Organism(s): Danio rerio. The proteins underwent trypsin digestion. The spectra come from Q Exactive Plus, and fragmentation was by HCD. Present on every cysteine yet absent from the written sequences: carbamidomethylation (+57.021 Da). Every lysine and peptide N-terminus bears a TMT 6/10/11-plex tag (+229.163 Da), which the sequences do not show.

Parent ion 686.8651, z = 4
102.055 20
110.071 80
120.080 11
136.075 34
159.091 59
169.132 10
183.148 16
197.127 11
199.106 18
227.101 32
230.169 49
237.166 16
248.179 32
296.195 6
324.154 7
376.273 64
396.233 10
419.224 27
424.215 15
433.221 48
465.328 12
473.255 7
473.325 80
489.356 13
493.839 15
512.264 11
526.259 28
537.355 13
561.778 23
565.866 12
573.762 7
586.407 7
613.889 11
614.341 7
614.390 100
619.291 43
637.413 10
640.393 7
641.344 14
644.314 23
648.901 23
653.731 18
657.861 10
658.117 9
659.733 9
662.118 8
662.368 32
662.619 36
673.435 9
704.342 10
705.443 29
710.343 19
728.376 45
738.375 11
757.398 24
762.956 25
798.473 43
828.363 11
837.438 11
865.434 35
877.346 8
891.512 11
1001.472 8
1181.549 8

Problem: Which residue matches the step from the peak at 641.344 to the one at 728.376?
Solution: Taking the difference yields 87.032, in agreement with serine (S), residue mass 87.032.

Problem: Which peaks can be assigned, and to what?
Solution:
| m/z | ion |
|---|---|
| 110.071 | immonium H |
| 120.080 | immonium F |
| 136.075 | immonium Y |
| 159.091 | immonium W |
| 169.132 | int(PV-CO) |
| 197.127 | int(PV) |
| 230.169 | whole tag |
| 376.273 | y1 |
| 424.215 | b5-H2O(2+) |
| 433.221 | b5(2+) |
| 465.328 | y4(2+) |
| 493.839 | y5(2+) |
| 526.259 | b6(2+) |
| 537.355 | y6(2+) |
| 561.778 | b7(2+) |
| 565.866 | y7(2+) |
| 614.390 | y8(2+) |
| 619.291 | b8(2+) |
| 641.344 | b3 |
| 648.901 | y9-H3PO4(2+) |
| 662.368 | parent-H3PO4(4+) |
| 662.619 | parent-H3PO4(4+) M+1 |
| 705.443 | y10-H3PO4(2+) |
| 710.343 | b10-H3PO4(2+) |
| 728.376 | b4 |
| 762.956 | y11-H3PO4(2+) |
| 798.473 | y12-H3PO4(2+) |
| 837.438 | a5 |
| 865.434 | b5 |
| 891.512 | y13-H3PO4(2+) |

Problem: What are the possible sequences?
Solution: TYFSHWADLS[+79.9663]PGSGPVKK
Estimated probability: 99%

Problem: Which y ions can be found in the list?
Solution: y1, y4, y5, y6, y7 and y8.

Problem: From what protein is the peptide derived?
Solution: Hemoglobin subunit alpha (hbaa1, Q90487), residues 42 to 59.

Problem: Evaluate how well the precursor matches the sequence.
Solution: The m/z should be 686.8659 in theory, so the error is -1.1 ppm.

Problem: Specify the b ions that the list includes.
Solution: b3, b4, b5, b6, b7 and b8.